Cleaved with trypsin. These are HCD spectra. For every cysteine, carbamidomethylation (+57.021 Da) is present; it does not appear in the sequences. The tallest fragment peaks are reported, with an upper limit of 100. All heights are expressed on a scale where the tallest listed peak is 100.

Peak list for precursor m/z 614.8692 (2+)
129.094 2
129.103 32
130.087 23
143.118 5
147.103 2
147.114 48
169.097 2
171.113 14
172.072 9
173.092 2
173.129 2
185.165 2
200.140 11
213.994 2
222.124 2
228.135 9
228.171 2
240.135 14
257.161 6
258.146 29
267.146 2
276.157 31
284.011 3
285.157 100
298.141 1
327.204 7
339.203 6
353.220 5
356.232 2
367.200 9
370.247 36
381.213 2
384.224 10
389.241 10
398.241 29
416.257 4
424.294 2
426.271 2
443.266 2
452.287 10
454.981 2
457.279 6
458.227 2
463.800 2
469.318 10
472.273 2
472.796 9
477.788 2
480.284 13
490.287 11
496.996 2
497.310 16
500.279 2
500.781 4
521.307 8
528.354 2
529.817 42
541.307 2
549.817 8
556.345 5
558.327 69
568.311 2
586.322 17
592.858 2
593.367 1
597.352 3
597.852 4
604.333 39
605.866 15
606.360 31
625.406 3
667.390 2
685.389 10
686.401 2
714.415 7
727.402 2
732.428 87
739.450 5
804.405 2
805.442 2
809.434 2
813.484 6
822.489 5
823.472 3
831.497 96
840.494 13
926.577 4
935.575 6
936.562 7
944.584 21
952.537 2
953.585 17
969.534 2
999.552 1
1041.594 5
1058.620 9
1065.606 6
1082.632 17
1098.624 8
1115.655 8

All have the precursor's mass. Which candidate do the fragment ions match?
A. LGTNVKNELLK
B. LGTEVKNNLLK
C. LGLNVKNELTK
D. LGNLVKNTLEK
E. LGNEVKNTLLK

D, peptide LGNLVKNTLEK.

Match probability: 99%
Fragment assignments: 129.103 [y1-18] | 130.087 [y1-17] | 143.118 [a2] | 147.114 [y1] | 171.113 [b2] | 172.072 [internal GN] | 200.140 [internal NL-28] | 228.135 [internal NL] | 228.171 [internal VK] | 257.161 [a3] | 258.146 [y2-18] | 267.146 [b3-18] | 276.157 [y2] | 285.157 [b3] | 327.204 [internal NLV] | 370.247 [a4] | 381.213 [b4-17] | 384.224 [internal GNLV] | 389.241 [y3] | 398.241 [b4] | 416.257 [y7^2+] | 443.266 [internal VKNT] | 457.279 [internal KNTL] | 458.227 [internal NTLE] | 469.318 [a5] | 472.796 [y8^2+] | 480.284 [b5-17] | 490.287 [y4] | 497.310 [b5] | 521.307 [y9-17^2+] | 529.817 [y9^2+] | 549.817 [y10-17^2+] | 558.327 [y10^2+] | 586.322 [y5-18] | 604.333 [y5] | 605.866 [parent-18^2+] | 606.360 [parent-17^2+] | 625.406 [b6] | 714.415 [y6-18] | 732.428 [y6] | 739.450 [b7] | 813.484 [y7-18] | 822.489 [b8-18] | 823.472 [b8-17] | 831.497 [y7] | 840.494 [b8] | 926.577 [y8-18] | 935.575 [b9-18] | 936.562 [b9-17] | 944.584 [y8] | 953.585 [b9] | 1041.594 [y9-17] | 1058.620 [y9] | 1065.606 [b10-17] | 1082.632 [b10] | 1098.624 [y10-17] | 1115.655 [y10]